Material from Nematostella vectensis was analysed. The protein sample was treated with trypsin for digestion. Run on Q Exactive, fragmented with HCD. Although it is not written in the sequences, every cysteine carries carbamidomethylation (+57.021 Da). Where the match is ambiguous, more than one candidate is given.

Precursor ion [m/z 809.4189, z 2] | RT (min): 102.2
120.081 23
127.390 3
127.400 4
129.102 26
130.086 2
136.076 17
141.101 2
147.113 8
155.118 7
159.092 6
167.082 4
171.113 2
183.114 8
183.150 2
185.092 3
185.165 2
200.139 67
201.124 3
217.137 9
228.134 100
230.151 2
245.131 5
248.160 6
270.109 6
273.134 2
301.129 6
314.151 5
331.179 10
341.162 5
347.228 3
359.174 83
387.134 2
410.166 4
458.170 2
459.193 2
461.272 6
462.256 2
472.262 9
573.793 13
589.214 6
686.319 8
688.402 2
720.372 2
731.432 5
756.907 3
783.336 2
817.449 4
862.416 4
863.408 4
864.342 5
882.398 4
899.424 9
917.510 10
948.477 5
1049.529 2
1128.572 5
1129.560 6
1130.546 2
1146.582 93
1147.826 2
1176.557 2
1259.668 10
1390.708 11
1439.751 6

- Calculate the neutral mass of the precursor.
  1616.823 Da, calculated as (m/z − 1.00728) × 2.

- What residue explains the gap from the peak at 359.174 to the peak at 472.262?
  The residue mass of leucine or isoleucine (L/I) is 113.084, which matches the gap of 113.088.

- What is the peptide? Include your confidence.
  NIMIPTMENLNVTK, high, 99%

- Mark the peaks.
  147.113 -> y(1); 248.160 -> y(2); 347.228 -> y(3); 461.272 -> y(4); 688.402 -> y(6); 817.449 -> y(7); 948.477 -> y(8); 1049.529 -> y(9); 1146.582 -> y(10); 573.793 -> y(10)++; 1259.668 -> y(11); 1390.708 -> y(12); 228.134 -> b(2); 359.174 -> b(3); 472.262 -> b(4); 129.102 -> y(1)-H2O; 130.086 -> y(1)-NH3; 230.151 -> y(2)-H2O; 1128.572 -> y(10)-H2O; 1129.560 -> y(10)-NH3; 341.162 -> b(3)-H2O; 200.139 -> a(2); 331.179 -> a(3); 183.114 -> int VT-H2O; 201.124 -> int VT; 217.137 -> int IM-CO; 245.131 -> int IM; 459.193 -> int PTME; 686.319 -> int PTMENL

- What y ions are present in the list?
  y1, y2, y3, y4, y6, y7, y8, y9, y10, y11 and y12.

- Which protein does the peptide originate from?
  Branched-chain-amino-acid aminotransferase (v1g246094, A7SLW1), residues 367 to 380.

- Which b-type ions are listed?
  b2, b3 and b4.